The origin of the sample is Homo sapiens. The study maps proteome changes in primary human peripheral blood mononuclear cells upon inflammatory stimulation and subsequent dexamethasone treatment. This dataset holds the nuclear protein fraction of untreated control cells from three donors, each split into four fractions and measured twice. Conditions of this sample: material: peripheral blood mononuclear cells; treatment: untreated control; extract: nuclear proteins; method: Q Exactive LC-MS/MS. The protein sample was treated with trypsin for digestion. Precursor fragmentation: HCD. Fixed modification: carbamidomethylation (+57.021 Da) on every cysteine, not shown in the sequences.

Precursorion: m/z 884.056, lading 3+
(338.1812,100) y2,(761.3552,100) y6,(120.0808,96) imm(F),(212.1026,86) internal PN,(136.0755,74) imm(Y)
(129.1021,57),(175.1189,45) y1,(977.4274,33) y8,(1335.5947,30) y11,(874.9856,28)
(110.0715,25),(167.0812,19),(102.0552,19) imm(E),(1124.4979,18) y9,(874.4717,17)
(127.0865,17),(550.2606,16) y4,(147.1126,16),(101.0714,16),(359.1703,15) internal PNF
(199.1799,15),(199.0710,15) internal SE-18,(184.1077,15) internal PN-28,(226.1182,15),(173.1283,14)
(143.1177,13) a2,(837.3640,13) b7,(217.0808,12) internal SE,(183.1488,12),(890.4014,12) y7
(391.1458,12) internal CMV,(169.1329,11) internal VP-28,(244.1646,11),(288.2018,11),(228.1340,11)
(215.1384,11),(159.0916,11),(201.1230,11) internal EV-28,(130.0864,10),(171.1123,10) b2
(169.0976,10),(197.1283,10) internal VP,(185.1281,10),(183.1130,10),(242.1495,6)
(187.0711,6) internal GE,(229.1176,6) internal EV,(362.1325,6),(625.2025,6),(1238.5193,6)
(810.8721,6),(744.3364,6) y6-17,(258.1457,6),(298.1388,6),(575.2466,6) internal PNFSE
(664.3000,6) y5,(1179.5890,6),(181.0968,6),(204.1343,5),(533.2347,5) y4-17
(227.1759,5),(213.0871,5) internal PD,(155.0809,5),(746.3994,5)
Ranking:
  IGEFCMVYSEVPNFSEPNPDYR: 0.99
PTMs: only the fixed ones | Formula: C118H168N28O38S2 | Matched intensity: 66% | Bond coverage: 11 of 21 | Order taken from the database: I1-G2, E3-V7, Y8-V11, P12-N13, P19-D20